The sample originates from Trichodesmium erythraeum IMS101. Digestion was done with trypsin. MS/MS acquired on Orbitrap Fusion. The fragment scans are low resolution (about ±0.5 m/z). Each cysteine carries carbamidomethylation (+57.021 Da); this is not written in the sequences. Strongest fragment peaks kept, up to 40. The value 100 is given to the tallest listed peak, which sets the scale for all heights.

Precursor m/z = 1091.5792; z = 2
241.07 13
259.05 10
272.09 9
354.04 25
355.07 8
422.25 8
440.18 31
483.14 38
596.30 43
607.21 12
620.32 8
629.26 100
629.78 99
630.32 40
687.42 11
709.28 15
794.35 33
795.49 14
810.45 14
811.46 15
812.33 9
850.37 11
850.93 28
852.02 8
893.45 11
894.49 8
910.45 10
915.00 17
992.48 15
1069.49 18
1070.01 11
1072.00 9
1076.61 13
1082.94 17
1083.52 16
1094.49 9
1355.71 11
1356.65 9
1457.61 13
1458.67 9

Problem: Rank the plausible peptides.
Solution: (pyro)-QLEELLTDFTVVSQRPAPR (high, 98%)

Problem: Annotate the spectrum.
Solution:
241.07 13 unknown
259.05 10 unknown
272.09 9 y2+
354.04 25 b3+
355.07 8 b3+ isotope
422.25 8 y4-H2O+
440.18 31 y4+
483.14 38 b4+
596.30 43 y5+ or b5+
607.21 12 unknown
620.32 8 y11-H2O++
629.26 100 y11++
629.78 99 unknown
630.32 40 unknown
687.42 11 unknown
709.28 15 b6+
794.35 33 y14++ or y7-NH3+
795.49 14 unknown
810.45 14 b7+
811.46 15 y7+
812.33 9 y7+ isotope
850.37 11 unknown
850.93 28 y15++
852.02 8 unknown
893.45 11 y8-NH3+
894.49 8 y8-NH3+ isotope
910.45 10 y8+
915.00 17 y16++
992.48 15 y9-NH3+
1069.49 18 unknown
1070.01 11 unknown
1072.00 9 unknown
1076.61 13 unknown
1082.94 17 unknown
1083.52 16 unknown
1094.49 9 unknown
1355.71 11 y12-NH3+
1356.65 9 y12-NH3+ isotope
1457.61 13 unknown
1458.67 9 unknown

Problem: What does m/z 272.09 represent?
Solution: What appears at m/z 272.09 is y2+, namely the last 2 residues (PR), charge 1+.

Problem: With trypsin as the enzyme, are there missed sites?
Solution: The peptide contains none.

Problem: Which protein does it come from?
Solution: RuBisCO accumulation factor 1 (raf1, Q10XM9), residues 200 to 218.